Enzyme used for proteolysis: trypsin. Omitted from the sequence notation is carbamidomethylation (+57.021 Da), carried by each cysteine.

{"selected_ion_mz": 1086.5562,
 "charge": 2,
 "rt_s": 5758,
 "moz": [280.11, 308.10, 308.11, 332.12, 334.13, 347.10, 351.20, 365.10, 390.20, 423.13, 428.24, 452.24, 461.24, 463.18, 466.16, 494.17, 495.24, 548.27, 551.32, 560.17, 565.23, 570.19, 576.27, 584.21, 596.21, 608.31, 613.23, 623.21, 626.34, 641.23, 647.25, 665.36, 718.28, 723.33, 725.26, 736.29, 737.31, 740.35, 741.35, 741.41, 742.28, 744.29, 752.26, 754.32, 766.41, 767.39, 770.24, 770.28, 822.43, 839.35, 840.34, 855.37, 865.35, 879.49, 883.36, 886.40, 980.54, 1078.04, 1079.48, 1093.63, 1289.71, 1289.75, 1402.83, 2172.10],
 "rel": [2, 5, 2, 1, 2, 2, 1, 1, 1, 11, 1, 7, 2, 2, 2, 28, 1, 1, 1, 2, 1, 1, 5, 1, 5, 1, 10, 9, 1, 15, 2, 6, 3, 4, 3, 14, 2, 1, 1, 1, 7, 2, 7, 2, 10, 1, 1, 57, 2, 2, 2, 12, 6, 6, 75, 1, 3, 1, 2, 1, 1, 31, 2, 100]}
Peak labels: {"y3 +GFK": 351.20, "y4 +T": 452.24, "y5 +V": 551.32, "y6 +N": 665.36, "y7 +T": 766.41, "y8 +L": 879.49, "y9 +T": 980.54, "y10 +L": 1093.63, "y12 +PV": 1289.75, "y13 +I": 1402.83, "b2 +FC": 308.10, "b3 +D": 423.13, "b4 +A": 494.17, "b5 +F": 641.23, "b6 +E": 770.28, "b7 +I": 883.36, "b9 +PV": 1079.48, "b6-H2O": 752.26, "b7-H2O": 865.35, "a2": 280.11, "a6": 742.28, "a7": 855.37, "precursor-NH3^2+": 1078.04, "precursor": 2172.10, "int CDA": 347.10, "int AFEI": 461.24, "int DAFE": 463.18}
Putative peptide: FCDAFEIPVLTLTNVTGFK [0.99]
Monoisotopic mass: 2171.0973 Da
Precursor error: +0.3 ppm
Matched intensity: 81%
Observed mass: 2171.098 Da